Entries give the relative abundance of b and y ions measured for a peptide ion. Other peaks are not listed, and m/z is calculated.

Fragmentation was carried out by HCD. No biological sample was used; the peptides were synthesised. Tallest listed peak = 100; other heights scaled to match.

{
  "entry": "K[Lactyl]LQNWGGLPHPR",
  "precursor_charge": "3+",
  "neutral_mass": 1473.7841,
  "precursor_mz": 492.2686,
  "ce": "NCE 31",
  "peaks": [[175.119, 93.5, "y1"], [205.119, 14.9, "y3(2+)"], [253.645, 45.4, "y4(2+)"], [272.172, 42.3, "y2"], [314.207, 19.6, "b2"], [338.698, 2.6, "y6(2+)"], [367.209, 8.9, "y7(2+)"], [400.208, 3.0, "b6(2+)"], [409.231, 21.5, "y3"], [442.266, 11.6, "b3"], [485.261, 9.6, "b8(2+)"], [506.283, 100.0, "y4"], [517.270, 12.5, "y9(2+)"], [556.309, 9.3, "b4"], [581.299, 7.0, "y10(2+)"], [637.841, 6.1, "y11(2+)"], [676.389, 13.2, "y6"], [733.410, 29.3, "y7"], [742.388, 11.4, "b5"], [799.410, 3.1, "b6"], [856.431, 24.7, "b7"], [919.490, 6.1, "y8"], [969.515, 1.3, "b8"], [1033.533, 3.7, "y9"]]
}

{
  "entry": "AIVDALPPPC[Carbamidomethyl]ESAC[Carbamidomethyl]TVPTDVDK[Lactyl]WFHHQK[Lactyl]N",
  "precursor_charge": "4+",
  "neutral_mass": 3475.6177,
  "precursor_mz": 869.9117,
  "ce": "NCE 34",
  "peaks": [[133.061, 3.5, "y1"], [185.128, 51.1, "b2"], [284.197, 10.4, "b3"], [333.177, 22.2, "y2"], [399.224, 29.1, "b4"], [461.235, 11.5, "y3"], [470.261, 71.7, "b5"], [583.345, 28.7, "b6"], [598.294, 32.6, "y4"], [599.285, 8.8, "y13(3+)"], [634.812, 10.2, "y8(2+)"], [680.398, 4.5, "b7"], [692.326, 9.3, "y9(2+)"], [735.353, 36.0, "y5"], [741.860, 10.6, "y10(2+)"], [799.373, 6.7, "y11(2+)"], [849.897, 7.1, "y12(2+)"], [882.422, 27.5, "y6"], [898.424, 100.0, "y13(2+)"], [947.958, 10.4, "y14(2+)"], [960.451, 3.7, "b25(3+)"], [965.434, 11.4, "y23(3+)"], [998.482, 5.3, "y15(2+)"], [1068.501, 22.4, "y7"], [1268.617, 14.4, "y8"], [1383.644, 15.6, "y9"], [1482.712, 9.1, "y10"], [1539.708, 9.1, "y25(2+)"], [1597.739, 4.3, "y11"], [1698.787, 4.8, "y12"], [1778.845, 7.7, "b17"], [1795.840, 27.7, "y13"]]
}

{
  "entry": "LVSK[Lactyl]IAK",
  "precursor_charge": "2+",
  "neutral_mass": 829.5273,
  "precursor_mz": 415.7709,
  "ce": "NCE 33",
  "peaks": [[147.113, 25.9, "y1"], [213.160, 13.8, "b2"], [218.150, 28.1, "y2"], [331.234, 32.2, "y3"], [531.350, 8.8, "y4"], [618.382, 100.0, "y5"], [717.451, 28.3, "y6"]]
}

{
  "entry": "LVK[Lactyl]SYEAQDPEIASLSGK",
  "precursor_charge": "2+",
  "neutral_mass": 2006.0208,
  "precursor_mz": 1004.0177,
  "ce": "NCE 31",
  "peaks": [[147.113, 21.2, "y1"], [204.134, 27.4, "y2"], [213.160, 11.8, "b2"], [291.166, 45.6, "y3"], [404.250, 23.9, "y4"], [413.276, 71.7, "b3"], [491.282, 46.6, "y5"], [500.308, 34.8, "b4"], [553.772, 1.7, "b9(2+)"], [562.320, 58.4, "y6"], [602.298, 7.3, "b10(2+)"], [663.371, 4.7, "b5"], [675.404, 15.3, "y7"], [804.446, 17.5, "y8"], [863.451, 12.3, "b7"], [897.941, 5.3, "y16(2+)"], [901.499, 100.0, "y9"], [947.476, 3.1, "y17(2+)"], [991.509, 3.4, "b8"], [1016.526, 52.7, "y10"], [1106.536, 0.7, "b9"], [1144.584, 59.3, "y11"], [1215.622, 60.5, "y12"], [1332.632, 1.9, "b11"], [1344.664, 36.0, "y13"], [1507.728, 14.3, "y14"], [1594.760, 41.0, "y15"], [1794.876, 7.6, "y16"]]
}

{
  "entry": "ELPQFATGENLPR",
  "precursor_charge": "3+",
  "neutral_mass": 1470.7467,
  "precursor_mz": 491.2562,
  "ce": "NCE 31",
  "peaks": [[136.589, 4.0, "y2(2+)"], [175.119, 69.2, "y1"], [193.132, 1.2, "y3(2+)"], [243.134, 32.6, "b2"], [272.172, 100.0, "y2"], [314.674, 3.0, "y5(2+)"], [385.256, 31.4, "y3"], [393.709, 5.3, "y7(2+)"], [429.227, 0.4, "y8(2+)"], [468.245, 16.3, "b4"], [499.299, 83.5, "y4"], [566.791, 2.5, "y10(2+)"], [615.314, 37.0, "b5"], [615.317, 37.0, "y11(2+)"], [628.341, 17.4, "y5"], [685.363, 67.2, "y6"], [686.351, 26.2, "b6"], [786.410, 54.9, "y7"], [857.448, 19.3, "y8"], [1004.516, 23.1, "y9"], [1087.505, 1.9, "b10"], [1132.575, 3.4, "y10"]]
}

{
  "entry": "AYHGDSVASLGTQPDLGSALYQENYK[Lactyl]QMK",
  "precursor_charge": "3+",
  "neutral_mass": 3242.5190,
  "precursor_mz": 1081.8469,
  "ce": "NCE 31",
  "peaks": [[136.075, 46.3, "imm. Y"], [147.113, 97.2, "y1"], [235.108, 12.5, "b2"], [278.153, 53.0, "y2"], [406.212, 24.2, "y3"], [501.238, 20.7, "b10(2+)"], [506.742, 5.6, "y7(2+)"], [580.273, 17.7, "b12(2+)"], [606.328, 37.7, "y4"], [769.391, 31.7, "y5"], [787.880, 4.8, "y12(2+)"], [883.434, 54.1, "y6"], [888.385, 3.1, "b9"], [978.972, 43.3, "y16(2+)"], [1012.477, 66.7, "y7"], [1043.001, 2.8, "y17(2+)"], [1140.535, 42.7, "y8"], [1159.538, 16.1, "b12"], [1178.578, 1.7, "y20(2+)"], [1181.053, 2.3, "b23(2+)"], [1303.599, 100.0, "y9"], [1319.606, 15.4, "b25(2+)"], [1384.649, 1.3, "b14"], [1416.683, 30.5, "y10"], [1419.664, 4.1, "b26(2+)"], [1436.687, 17.0, "y26(2+)"], [1487.720, 2.2, "y11"], [1631.773, 29.0, "y13"], [1859.884, 1.5, "y15"], [1956.937, 2.9, "y16"]]
}

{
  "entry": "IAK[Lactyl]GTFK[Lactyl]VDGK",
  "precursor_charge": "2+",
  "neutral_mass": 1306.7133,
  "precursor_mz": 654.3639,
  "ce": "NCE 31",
  "peaks": [[147.113, 10.4, "y1"], [185.128, 26.9, "b2"], [204.134, 31.6, "y2"], [272.160, 15.3, "b5(2+)"], [319.161, 28.3, "y3"], [385.245, 38.3, "b3"], [418.230, 20.3, "y4"], [442.266, 1.2, "b4"], [562.303, 25.5, "y9(2+)"], [597.822, 7.4, "y10(2+)"], [618.346, 20.4, "y5"], [690.382, 0.5, "b6"], [765.414, 15.9, "y6"], [866.462, 18.3, "y7"], [890.498, 4.1, "b7"], [923.483, 100.0, "y8"], [989.567, 2.6, "b8"], [1123.599, 26.5, "y9"], [1194.636, 18.0, "y10"]]
}